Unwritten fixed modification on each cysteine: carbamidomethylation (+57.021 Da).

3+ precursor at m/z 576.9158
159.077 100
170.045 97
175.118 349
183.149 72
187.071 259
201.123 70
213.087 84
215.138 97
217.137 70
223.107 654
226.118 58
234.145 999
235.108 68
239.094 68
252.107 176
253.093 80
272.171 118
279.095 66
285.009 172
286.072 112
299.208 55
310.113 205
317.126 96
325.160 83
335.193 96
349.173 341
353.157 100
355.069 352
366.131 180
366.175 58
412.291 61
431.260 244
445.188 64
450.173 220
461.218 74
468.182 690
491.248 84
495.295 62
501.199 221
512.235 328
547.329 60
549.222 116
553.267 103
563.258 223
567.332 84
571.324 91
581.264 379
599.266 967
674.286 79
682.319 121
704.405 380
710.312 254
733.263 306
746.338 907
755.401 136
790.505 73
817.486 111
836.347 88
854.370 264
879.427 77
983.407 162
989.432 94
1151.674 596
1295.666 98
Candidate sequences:
1) TGGHDLESGEFSYDSK (confidence 99%)
Mods: none; Error: -1.1 ppm; Intensity explained: 54%; Cleavages seen: 11 of 15; Precursor neutral mass: 1727.726 Da; Peptide ends: one end was not made by the enzyme; Residues the ladder does not order: T1-G2, G3-H4, S8-G9, S15-K16
Assignments:
b2: 159.077
GE internal: 187.071
y2: 234.145
FS internal: 235.108
HD internal: 253.093
YD internal: 279.095
GHD internal: 310.113
a4: 325.160
y3: 349.173
b4: 353.157
SYD internal: 366.131
HDL internal: 366.175
b5-H2O: 450.173
b5: 468.182
y4: 512.235
b6-H2O: 563.258
b6: 581.264
y5: 599.266
a7: 682.319
b7: 710.312
y6: 746.338
b9-H2O: 836.347
b9: 854.370
b10: 983.407

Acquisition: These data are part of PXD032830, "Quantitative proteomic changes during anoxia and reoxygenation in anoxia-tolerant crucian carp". Conditions of this sample: organism: Carassius carassius. The protein sample was treated with trypsin for digestion. Run on Q Exactive.